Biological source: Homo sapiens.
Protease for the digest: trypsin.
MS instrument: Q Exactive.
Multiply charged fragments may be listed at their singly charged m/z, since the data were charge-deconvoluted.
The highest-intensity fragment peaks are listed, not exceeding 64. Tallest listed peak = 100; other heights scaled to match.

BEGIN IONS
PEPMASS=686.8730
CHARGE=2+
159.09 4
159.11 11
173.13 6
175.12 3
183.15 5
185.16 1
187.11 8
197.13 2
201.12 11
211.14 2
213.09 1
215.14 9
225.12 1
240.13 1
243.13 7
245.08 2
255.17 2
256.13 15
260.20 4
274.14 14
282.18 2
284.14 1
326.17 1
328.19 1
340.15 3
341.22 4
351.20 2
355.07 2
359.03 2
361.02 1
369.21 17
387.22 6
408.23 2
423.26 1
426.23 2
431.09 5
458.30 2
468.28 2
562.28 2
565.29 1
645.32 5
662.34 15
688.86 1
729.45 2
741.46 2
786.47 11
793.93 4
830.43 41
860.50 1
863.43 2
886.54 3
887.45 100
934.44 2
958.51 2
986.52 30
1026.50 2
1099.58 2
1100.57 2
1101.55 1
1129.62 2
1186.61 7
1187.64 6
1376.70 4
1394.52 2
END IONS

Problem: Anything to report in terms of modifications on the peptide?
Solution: Nope.

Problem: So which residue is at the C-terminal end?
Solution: Residue: arginine (R).

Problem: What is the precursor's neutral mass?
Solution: From (m/z − 1.00728) × 2 we get 1371.731 Da.

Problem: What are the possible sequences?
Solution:
1. SVSLVGPAPWGFR: 0.99

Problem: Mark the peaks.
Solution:
| m/z | ion |
|---|---|
| 175.12 | y1 |
| 565.29 | y4 |
| 662.34 | y5 |
| 830.43 | y7 |
| 887.45 | y8 |
| 986.52 | y9 |
| 187.11 | b2 |
| 274.14 | b3 |
| 387.22 | b4 |
| 256.13 | b3-H2O |
| 369.21 | b4-H2O |
| 159.11 | a2 |
| 173.13 | int(SL-CO) |
| 201.12 | int(SL) |
| 284.14 | int(PW) |
| 159.09 | imm. W |